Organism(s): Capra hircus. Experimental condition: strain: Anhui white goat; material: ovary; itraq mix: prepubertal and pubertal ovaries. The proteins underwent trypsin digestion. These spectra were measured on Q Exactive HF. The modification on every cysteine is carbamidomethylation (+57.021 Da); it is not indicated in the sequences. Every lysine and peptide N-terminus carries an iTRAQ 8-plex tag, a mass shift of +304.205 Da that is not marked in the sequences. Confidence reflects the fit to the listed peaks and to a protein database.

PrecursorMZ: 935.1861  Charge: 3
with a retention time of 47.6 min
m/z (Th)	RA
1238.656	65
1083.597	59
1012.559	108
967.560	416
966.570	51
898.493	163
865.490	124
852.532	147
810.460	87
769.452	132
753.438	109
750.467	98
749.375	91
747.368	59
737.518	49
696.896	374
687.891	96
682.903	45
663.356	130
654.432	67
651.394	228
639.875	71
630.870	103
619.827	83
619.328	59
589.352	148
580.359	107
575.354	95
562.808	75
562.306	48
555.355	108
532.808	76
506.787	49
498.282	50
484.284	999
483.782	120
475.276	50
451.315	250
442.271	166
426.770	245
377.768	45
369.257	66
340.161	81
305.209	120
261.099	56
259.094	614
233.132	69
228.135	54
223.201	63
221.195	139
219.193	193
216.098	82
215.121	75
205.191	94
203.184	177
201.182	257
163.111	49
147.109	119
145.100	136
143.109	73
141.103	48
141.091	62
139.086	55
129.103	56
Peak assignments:
* 451.315 = y1 +K
* 580.359 = y2 +E
* 651.394 = y3 +A
* 750.467 = y4 +V
* 865.490 = y5 +D
* 1012.559 = y6 +F
* 506.787 = y6(2+)
* 1083.597 = y7 +A
* 369.257 = b1(2+) +K
* 852.532 = b2 +D
* 426.770 = b2(2+)
* 967.560 = b3 +D
* 484.284 = b3(2+)
* 532.808 = b4(2+) +P
* 589.352 = b5(2+) +L
* 639.875 = b6(2+) +T
* 696.896 = b7(2+) +N
* 753.438 = b8(2+) +L
* 810.460 = b9(2+) +N
* 475.276 = b3-H2O(2+)
* 630.870 = b6-H2O(2+)
* 687.891 = b7-H2O(2+)
* 216.098 = int(TN)
* 228.135 = int(NL)
* 305.209 = tag ion
Putative peptide: KDDPLTNLNTAFDVAEK [0.99]
Modified residues: only the fixed ones
Mass error: -5.9 ppm
Intensity explained: 51%
Bond coverage: 16 of 16
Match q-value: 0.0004
Neutral mass: 2802.536 Da
Residues the ladder does not order: none